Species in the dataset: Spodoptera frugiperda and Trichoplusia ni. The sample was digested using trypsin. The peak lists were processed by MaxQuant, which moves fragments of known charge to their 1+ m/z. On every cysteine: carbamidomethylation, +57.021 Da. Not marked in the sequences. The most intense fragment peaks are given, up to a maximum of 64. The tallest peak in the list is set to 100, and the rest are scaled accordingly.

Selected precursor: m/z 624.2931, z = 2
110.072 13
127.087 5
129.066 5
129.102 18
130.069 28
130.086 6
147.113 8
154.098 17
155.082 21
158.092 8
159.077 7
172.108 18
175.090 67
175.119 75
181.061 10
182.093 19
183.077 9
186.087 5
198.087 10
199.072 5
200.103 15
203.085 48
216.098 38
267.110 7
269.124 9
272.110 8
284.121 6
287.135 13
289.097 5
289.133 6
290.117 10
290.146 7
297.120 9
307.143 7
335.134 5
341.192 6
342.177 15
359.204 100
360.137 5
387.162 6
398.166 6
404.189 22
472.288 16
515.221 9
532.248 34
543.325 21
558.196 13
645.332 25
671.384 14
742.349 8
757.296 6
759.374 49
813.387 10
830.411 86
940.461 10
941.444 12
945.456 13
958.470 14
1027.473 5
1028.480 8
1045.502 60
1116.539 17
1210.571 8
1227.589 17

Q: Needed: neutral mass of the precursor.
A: 1246.572 Da, calculated as (m/z − 1.00728) × 2.

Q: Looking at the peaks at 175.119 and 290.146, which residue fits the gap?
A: The separation is 115.027, consistent with aspartate (D) at residue mass 115.027.

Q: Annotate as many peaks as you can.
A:
m/z 175.12: y(1) +R
m/z 290.15: y(2) +D
m/z 404.19: y(3) +N
m/z 532.25: y(4) +Q
m/z 645.33: y(5) +L
m/z 759.37: y(6) +N
m/z 830.41: y(7) +A
m/z 958.47: y(8) +Q
m/z 1045.50: y(9) +S
m/z 1116.54: y(10) +A
m/z 203.09: b(2) +MA
m/z 290.12: b(3) +S
m/z 158.09: y(1)-NH3
m/z 387.16: y(3)-NH3
m/z 515.22: y(4)-NH3
m/z 742.35: y(6)-NH3
m/z 813.39: y(7)-NH3
m/z 940.46: y(8)-H2O
m/z 941.44: y(8)-NH3
m/z 1028.48: y(9)-NH3
m/z 175.09: a(2)
m/z 159.08: AS internal
m/z 172.11: QA-CO internal
m/z 186.09: AN internal
m/z 198.09: SQ-H2O internal
m/z 200.10: QA internal
m/z 216.10: SQ internal
m/z 269.12: ASQ-H2O internal
m/z 287.14: ASQ internal

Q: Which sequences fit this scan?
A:
  MASQANLQNDR | 0.99